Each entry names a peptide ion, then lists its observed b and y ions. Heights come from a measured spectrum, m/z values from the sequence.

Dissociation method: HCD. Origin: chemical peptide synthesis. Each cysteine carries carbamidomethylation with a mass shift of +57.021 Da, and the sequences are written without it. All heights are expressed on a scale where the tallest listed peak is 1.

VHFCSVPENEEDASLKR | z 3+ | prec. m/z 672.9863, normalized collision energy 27
[
'175.12','0.17' "y1"
'237.13','0.74' "b2"
'287.69','0.07' "y5^2"
'384.20','0.26' "b3"
'474.24','0.05' "y8^2"
'503.33','0.13' "y4"
'531.26','0.16' "y9^2"
'544.23','0.05' "b4"
'574.37','0.08' "y5"
'631.27','0.15' "b5"
'644.31','1.00' "y11^2"
'689.39','0.30' "y6"
'730.33','0.69' "b6"
'737.36','0.08' "y13^2"
'817.38','0.41' "y14^2"
'818.44','0.29' "y7"
'890.91','0.94' "y15^2"
'947.48','0.15' "y8"
'956.43','0.15' "b8"
'1061.52','0.15' "y9"
'1287.62','0.32' "y11"
]

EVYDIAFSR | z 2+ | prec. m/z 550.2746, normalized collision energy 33
[
'175.12','0.09' "y1"
'229.12','0.22' "b2"
'262.15','0.12' "y2"
'297.17','0.01' "y5^2"
'392.18','0.10' "b3"
'409.22','0.31' "y3"
'436.22','0.01' "y7^2"
'480.26','0.99' "y4"
'507.21','0.04' "b4"
'593.34','0.70' "y5"
'708.37','0.75' "y6"
'871.43','1.00' "y7"
'970.50','0.02' "y8"
]

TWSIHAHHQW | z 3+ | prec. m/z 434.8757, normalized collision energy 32
[
'205.10','0.72' "y1"
'288.13','0.47' "b2"
'333.16','0.34' "y2"
'375.17','0.11' "b3"
'408.19','0.77' "y6^2"
'464.73','0.19' "y7^2"
'470.21','1.00' "y3"
'485.74','0.13' "b8^2"
'508.25','0.90' "y8^2"
'601.29','0.21' "y9^2"
'607.27','0.59' "y4"
'625.31','0.11' "b5"
'678.31','0.68' "y5"
'815.37','0.57' "y6"
'928.45','0.13' "y7"
'1015.49','0.13' "y8"
]

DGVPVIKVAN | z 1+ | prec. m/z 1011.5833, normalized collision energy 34
[
'133.06','0.15' "y1"
'173.06','0.04' "b2"
'204.10','0.08' "y2"
'272.12','0.73' "b3"
'303.17','0.08' "y3"
'369.18','0.87' "b4"
'431.26','0.96' "y4"
'468.25','1.00' "b5"
'544.35','0.40' "y5"
'581.33','0.64' "b6"
'709.42','0.13' "b7"
'740.47','0.45' "y7"
'808.49','0.96' "b8"
'879.53','0.32' "b9"
]